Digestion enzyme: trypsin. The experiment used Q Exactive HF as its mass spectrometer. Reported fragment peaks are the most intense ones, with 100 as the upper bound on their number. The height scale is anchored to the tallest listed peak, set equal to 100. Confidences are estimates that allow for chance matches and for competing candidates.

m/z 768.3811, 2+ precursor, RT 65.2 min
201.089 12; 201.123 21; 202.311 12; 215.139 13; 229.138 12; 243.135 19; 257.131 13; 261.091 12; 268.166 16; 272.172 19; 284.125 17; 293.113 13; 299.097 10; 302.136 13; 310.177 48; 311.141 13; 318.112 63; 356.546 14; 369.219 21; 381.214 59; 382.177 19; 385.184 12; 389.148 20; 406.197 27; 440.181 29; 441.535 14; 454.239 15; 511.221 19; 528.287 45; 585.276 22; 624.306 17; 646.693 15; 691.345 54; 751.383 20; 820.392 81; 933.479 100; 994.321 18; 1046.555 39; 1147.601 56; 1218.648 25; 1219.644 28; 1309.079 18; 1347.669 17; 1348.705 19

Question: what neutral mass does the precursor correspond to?
The expression (m/z − 1.00728) × 2 evaluates to 1534.748 Da.

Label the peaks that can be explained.
- 933.479: y7+
- 820.392: y6+
- 318.112: b3+
- 381.214: y3+
- 1147.601: y9+
- 691.345: y5+
- 310.177: y2+
- 528.287: y4+
- 1046.555: y8+
- 440.181: int EYF
- 1219.644: y10+ isotope
- 406.197: int IEY
- 1218.648: y10+
- 585.276: b6-H2O+
- 389.148: b4+
- 382.177: int YFA
- 243.135: int IE
- 511.221: int EYFA
- 1347.669: y11+
- 284.125: int EAT-H2O
- 293.113: int EY
- 302.136: int EAT
- 215.139: int TL
- 311.141: int YF
- 201.089: int EA
- 261.091: int ME

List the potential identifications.
GMEATLIEYFAYK [99%]

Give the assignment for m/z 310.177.
m/z 310.177 is labelled y2+, which refers to the last 2 residues (YK), charge 1+.

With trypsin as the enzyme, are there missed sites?
None present.